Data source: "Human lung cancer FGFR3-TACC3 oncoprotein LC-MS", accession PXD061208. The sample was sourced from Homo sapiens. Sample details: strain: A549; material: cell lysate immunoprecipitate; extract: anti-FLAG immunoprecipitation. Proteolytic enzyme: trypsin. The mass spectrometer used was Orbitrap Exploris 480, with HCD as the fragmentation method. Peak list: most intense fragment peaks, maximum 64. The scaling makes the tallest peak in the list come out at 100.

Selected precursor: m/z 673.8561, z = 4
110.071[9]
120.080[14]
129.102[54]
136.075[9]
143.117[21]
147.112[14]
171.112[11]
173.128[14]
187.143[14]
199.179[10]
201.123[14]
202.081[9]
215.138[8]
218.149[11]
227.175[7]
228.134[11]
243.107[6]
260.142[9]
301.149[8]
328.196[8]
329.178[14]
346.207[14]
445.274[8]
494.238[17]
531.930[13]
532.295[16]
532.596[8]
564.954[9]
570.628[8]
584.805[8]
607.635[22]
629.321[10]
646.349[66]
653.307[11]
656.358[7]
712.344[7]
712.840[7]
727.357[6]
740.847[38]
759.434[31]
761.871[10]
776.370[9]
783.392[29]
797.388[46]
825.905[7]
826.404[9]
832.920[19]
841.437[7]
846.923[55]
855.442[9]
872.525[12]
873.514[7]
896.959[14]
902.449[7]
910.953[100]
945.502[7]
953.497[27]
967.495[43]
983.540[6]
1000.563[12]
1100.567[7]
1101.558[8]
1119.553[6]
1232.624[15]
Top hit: AVVHMDERREEQIVQLLNSVQAK [0.99]
Molecular formula: C114H194N36O37S
Error: -6.4 ppm
Bond coverage: 12 of 22
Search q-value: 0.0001
Protein match: ATP-dependent DNA/RNA helicase DHX36 (DHX36, Q9H2U1)
Protein's organism: Homo sapiens
Measured neutral mass: 2691.395 Da
Order not shown by the fragments: A1-V2, V3-D6, E7-Q12, N18-S19
Ions assigned:
110.071[9] [H immonium]
120.080[14] [none]
129.102[54] [y1-H2O]
136.075[9] [none]
143.117[21] [a2]
147.112[14] [y1]
171.112[11] [b2]
173.128[14] [none]
187.143[14] [none]
199.179[10] [int(LL-CO)]
201.123[14] [y2-NH3]
202.081[9] [int(NS)]
215.138[8] [none]
218.149[11] [y2]
227.175[7] [int(LL)]
228.134[11] [int(VQ)]
243.107[6] [none]
260.142[9] [none]
301.149[8] [int(NSV)]
328.196[8] [y3-H2O]
329.178[14] [y3-NH3]
346.207[14] [y3]
445.274[8] [y4]
494.238[17] [b12 3+]
531.930[13] [b13 3+]
532.295[16] [none]
532.596[8] [none]
564.954[9] [b14 3+]
570.628[8] [none]
584.805[8] [none]
607.635[22] [b15 3+]
629.321[10] [y6-NH3]
646.349[66] [y6]
653.307[11] [b6]
656.358[7] [none]
712.344[7] [none]
712.840[7] [none]
727.357[6] [none]
740.847[38] [b12 2+]
759.434[31] [y7]
761.871[10] [none]
776.370[9] [none]
783.392[29] [none]
797.388[46] [b13 2+]
825.905[7] [none]
826.404[9] [none]
832.920[19] [none]
841.437[7] [y21 3+]
846.923[55] [b14 2+]
855.442[9] [none]
872.525[12] [y8]
873.514[7] [none]
896.959[14] [none]
902.449[7] [b15-NH3 2+]
910.953[100] [b15 2+]
945.502[7] [none]
953.497[27] [none]
967.495[43] [b16 2+]
983.540[6] [y9-NH3]
1000.563[12] [none]
1100.567[7] [none]
1101.558[8] [none]
1119.553[6] [none]
1232.624[15] [none]